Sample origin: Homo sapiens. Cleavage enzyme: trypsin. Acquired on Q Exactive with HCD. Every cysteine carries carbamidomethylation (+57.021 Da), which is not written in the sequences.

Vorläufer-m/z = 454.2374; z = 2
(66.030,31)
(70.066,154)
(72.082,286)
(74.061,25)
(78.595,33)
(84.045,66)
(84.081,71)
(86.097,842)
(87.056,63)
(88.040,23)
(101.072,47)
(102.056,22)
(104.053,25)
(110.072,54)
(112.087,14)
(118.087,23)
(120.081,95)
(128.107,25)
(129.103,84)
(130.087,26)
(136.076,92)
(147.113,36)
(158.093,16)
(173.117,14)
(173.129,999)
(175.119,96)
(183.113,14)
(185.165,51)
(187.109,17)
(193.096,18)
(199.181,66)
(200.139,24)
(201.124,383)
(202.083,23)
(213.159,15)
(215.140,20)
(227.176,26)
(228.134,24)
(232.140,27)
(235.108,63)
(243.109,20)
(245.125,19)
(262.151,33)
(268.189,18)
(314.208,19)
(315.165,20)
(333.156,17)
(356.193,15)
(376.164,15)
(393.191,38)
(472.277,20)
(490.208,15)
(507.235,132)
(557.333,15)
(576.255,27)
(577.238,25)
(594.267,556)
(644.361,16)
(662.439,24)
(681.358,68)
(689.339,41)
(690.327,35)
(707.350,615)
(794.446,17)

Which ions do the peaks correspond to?
175.119: y1 +R; 262.151: y2 +S; 393.191: y3 +M; 507.235: y4 +N; 594.267: y5 +S; 707.350: y6 +L; 201.124: b2 +SL; 314.208: b3 +L; 158.093: y1-NH3; 245.125: y2-NH3; 376.164: y3-NH3; 490.208: y4-NH3; 576.255: y5-H2O; 577.238: y5-NH3; 689.339: y6-H2O; 690.327: y6-NH3; 183.113: b2-H2O; 173.129: a2; 199.181: int. LL-CO; 202.083: int. SN; 227.176: int. LL; 315.165: int. LSN; 86.097: immonium L/I; 87.056: immonium N; 104.053: immonium M; 112.087: immonium R-NH3

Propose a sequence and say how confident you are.
1) SLLSNMSR, firm

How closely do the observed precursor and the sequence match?
Against the calculated m/z of 454.2369, the error is +1.0 ppm.

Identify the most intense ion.
m/z 173.129: a2, the first 2 residues (SL), charge 1+, minus CO.